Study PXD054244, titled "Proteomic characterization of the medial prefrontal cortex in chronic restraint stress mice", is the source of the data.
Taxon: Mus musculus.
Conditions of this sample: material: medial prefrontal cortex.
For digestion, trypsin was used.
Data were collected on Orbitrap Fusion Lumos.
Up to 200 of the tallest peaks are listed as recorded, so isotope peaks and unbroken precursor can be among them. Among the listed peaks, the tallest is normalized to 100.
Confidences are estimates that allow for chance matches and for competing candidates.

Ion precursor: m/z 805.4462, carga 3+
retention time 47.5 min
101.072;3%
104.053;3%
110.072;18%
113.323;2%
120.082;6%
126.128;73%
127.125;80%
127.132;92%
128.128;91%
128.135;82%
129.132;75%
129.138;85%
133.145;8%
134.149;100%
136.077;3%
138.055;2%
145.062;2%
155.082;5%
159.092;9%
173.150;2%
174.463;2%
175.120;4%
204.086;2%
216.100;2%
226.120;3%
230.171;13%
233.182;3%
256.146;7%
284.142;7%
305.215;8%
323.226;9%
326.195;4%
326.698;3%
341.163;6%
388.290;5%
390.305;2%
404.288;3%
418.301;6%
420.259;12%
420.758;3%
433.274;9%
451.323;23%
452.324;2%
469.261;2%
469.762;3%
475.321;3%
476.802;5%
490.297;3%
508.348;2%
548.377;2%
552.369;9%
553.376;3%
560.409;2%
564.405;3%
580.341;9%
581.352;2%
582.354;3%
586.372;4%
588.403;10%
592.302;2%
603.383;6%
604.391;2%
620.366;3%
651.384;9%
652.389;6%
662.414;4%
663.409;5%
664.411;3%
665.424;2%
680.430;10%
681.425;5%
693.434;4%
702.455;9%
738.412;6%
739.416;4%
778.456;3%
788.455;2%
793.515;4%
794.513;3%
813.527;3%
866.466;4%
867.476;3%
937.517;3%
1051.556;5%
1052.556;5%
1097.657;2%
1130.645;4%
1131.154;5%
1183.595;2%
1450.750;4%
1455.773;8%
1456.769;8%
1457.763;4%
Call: [+304.2071]-QFASQANMVGPWIQTK[+304.2071] (0.99)
Modifications: a TMTpro tag on the N-terminus and a TMTpro tag on K16
Monoisotopic mass: 2413.3073 Da
Error: +3.9 ppm
Share of listed intensity explained: 78%
Bonds covered: 12 of 15
Precursor neutral mass: 2413.317 Da
Fragment matches:
101.072 → immonium Q
104.053 → immonium M
120.082 → immonium F
126.128 → tag reporter
127.125 → tag reporter
127.132 → tag reporter
128.128 → tag reporter
128.135 → tag reporter
129.132 → tag reporter
129.138 → tag reporter
133.145 → tag reporter
134.149 → tag reporter
159.092 → immonium W
305.215 → intact tag
341.163 → internal-GPW
433.274 → b1
451.323 → y1
452.324 → y1+i
490.297 → y5^2
552.369 → y2
553.376 → y2+i
580.341 → b2
651.384 → b3
652.389 → b3+i
662.414 → y3-H2O
663.409 → y3-NH3
664.411 → y3-NH3+i
680.430 → y3
738.412 → b4
739.416 → b4+i
793.515 → y4
794.513 → y4+i
866.466 → b5
867.476 → b5+i
937.517 → b6
1051.556 → b7
1052.556 → b7+i